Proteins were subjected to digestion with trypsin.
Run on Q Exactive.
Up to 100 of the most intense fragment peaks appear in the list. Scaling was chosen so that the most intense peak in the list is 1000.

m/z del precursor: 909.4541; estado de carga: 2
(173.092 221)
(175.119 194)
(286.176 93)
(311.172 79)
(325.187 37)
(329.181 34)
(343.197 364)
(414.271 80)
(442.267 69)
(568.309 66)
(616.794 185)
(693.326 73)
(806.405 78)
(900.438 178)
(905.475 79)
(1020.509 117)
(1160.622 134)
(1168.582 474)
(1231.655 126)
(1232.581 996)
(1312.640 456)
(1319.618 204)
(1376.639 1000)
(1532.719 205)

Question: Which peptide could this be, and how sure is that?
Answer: TAIGVGSPDDVIEM[+15.9949]LER
Posterior probability: 99%
Next best: nothing close

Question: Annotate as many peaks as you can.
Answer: 173.092 b(2); 175.119 y(1); 286.176 b(3); 325.187 b(4)-H2O; 343.197 b(4); 414.271 a(5); 442.267 b(5); 568.309 b(7)-H2O; 616.794 y(10)++; 693.326 y(5); 806.405 y(6); 900.438 p-H2O++; 905.475 y(7); 1020.509 y(8); 1168.582 y(10)-CH4SO; 1232.581 y(10); 1312.640 y(12)-CH4SO; 1319.618 y(11); 1376.639 y(12); 1532.719 y(14)